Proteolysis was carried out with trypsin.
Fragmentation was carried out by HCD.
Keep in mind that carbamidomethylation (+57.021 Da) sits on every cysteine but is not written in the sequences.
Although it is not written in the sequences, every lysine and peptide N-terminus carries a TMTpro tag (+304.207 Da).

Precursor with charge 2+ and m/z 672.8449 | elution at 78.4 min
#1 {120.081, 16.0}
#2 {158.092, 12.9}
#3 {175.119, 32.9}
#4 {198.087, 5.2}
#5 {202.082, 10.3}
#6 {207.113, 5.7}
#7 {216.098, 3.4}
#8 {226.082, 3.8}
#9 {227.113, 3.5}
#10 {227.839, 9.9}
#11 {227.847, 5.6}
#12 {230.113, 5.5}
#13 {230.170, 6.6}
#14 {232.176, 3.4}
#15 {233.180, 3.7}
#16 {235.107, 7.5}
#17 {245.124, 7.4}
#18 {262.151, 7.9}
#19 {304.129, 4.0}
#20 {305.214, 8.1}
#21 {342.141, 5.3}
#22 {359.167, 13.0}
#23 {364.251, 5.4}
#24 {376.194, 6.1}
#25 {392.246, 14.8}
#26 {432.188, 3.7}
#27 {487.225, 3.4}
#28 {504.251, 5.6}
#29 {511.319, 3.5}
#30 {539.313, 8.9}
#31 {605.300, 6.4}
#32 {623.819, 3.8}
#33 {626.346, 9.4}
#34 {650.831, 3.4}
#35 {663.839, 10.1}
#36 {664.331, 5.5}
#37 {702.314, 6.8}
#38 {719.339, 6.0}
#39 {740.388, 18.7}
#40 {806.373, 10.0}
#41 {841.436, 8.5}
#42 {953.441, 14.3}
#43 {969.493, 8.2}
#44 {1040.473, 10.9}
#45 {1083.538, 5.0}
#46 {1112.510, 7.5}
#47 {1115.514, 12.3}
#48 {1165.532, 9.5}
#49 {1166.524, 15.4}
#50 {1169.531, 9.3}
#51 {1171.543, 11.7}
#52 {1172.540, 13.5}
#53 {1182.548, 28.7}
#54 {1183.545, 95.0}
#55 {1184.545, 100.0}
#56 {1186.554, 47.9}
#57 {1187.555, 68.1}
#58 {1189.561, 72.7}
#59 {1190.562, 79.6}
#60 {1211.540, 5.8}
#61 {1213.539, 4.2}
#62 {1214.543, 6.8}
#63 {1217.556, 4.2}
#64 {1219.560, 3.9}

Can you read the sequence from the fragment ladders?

The precursor ion (m/z 672.8449, charge 2+) has a neutral mass of 1343.675 Da.

y series, C-terminal residue first, counted from water plus a proton (19.018):
y1 175.119: +156.101 = R
y2 262.151: +87.032 = S
y3 376.194: +114.043 = N
y4 504.251: +128.057 = Q
y5 605.300: +101.049 = T
y6 719.339: +114.039 = N
y7 806.373: +87.034 = S
y8 953.441: +147.068 = F
Subtracting the last y ion from MH+: 391.24 = S with the terminal +304.21

b series, N-terminal residue first, counted from a proton (1.007):
b1 392.246: +391.239 = S with the terminal +304.21
b2 539.313: +147.067 = F
b3 626.346: +87.033 = S
b4 740.388: +114.042 = N
b5 841.436: +101.048 = T
b6 969.493: +128.057 = Q
b7 1083.538: +114.045 = N
Gap between the last b ion and the whole peptide (MH+, less water): 243.13 = perhaps R + S (order unknown)

We match the spectrum to SFSNTQNSR, calculated mass 1343.675 Da.

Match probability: 99%
Marked peaks: Imm-F (120.081) | y1-17 (158.092) | y1 (175.119) | y2-17 (245.124) | y2 (262.151) | cleaved tag (305.214) | y3-17 (359.167) | a1 (364.251) | y3 (376.194) | b1 (392.246) | y4-17 (487.225) | y4 (504.251) | a2 (511.319) | b2 (539.313) | y5 (605.300) | b3 (626.346) | precursor-18^2 (663.839) | precursor-17^2 (664.331) | y6-17 (702.314) | y6 (719.339) | b4 (740.388) | y7 (806.373) | b5 (841.436) | y8 (953.441) | b6 (969.493) | b7 (1083.538)